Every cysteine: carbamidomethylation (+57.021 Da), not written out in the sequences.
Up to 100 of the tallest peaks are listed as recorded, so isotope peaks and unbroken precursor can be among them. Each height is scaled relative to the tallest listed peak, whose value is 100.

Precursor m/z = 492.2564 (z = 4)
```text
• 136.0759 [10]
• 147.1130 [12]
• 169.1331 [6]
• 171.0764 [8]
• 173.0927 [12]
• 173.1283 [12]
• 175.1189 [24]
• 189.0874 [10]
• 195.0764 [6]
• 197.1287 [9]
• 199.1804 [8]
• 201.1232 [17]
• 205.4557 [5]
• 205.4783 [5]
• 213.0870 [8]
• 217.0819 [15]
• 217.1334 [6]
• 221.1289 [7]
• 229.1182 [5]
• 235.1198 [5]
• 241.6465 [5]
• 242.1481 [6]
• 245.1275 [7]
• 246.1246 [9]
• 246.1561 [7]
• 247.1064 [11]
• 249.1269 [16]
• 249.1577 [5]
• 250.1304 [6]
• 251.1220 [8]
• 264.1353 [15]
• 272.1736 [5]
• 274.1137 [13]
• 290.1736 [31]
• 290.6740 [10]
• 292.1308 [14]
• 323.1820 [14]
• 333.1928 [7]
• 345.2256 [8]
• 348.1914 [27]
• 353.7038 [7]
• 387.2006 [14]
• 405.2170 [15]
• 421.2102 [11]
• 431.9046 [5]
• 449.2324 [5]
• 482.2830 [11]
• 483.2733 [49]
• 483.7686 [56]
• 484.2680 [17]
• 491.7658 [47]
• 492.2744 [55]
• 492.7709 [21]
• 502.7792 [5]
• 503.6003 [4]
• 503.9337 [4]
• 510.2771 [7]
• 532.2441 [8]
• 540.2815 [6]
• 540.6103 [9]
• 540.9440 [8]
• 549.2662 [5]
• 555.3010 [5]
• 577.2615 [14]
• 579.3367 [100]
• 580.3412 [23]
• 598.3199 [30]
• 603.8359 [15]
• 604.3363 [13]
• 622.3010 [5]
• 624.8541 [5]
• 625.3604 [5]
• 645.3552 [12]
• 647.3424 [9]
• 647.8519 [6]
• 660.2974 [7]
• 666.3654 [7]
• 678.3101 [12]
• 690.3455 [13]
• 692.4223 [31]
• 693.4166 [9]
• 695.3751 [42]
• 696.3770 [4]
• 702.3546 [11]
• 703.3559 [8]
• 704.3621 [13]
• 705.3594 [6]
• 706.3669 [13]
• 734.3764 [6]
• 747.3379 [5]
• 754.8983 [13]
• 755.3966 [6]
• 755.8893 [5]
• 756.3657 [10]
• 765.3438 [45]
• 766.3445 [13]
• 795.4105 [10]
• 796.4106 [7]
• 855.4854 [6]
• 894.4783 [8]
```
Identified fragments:
- y1, 175.12
- y11++, 603.84
- b2, 217.08
- y15++, 754.90
- y11++ 13C, 604.34
- a2, 189.09
- y7, 795.41
- y12++, 647.34
- y8, 894.48
- y7 13C, 796.41
- y4, 510.28
- y6, 666.37
- y15++ 13C, 755.40
- y2, 272.17
- y12+++, 431.90
- y10++, 555.30
- y9-H2O++, 502.78
- y15+++, 503.60
- y15+++ 13C, 503.93
Interpretation: TDLQGSASPSKVEGVHTPR 0.90
PTMs: none
Chemical formula: C82H136N26O30
Theoretical neutral mass: 1964.9916 Da
Mass error: +2.5 ppm
Bonds covered: 11 of 18
From protein: Phosphofurin acidic cluster sorting protein 1 (PACS1, Q6VY07)
Protein positions: 488-506
Species: Homo sapiens
Observed mass: 1964.996 Da

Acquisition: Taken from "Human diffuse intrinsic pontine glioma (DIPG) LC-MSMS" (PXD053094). Taxon: Homo sapiens. Whole-cell lysates of DIPG cells immunoprecipitated with anti-Flag affinity gel, eluates run on SDS-PAGE, Coomassie-stained bands excised, in-gel digested and analysed by LC-MS/MS on a Q Exactive HF; database search against human UniProt at 1% FDR. Experimental condition: material: anti-Flag immunoprecipitate from whole-cell lysate; extract: Flag affinity pull-down, SDS-PAGE gel bands. Digestion enzyme: trypsin. Instrument: Q Exactive HF; fragmentation: HCD.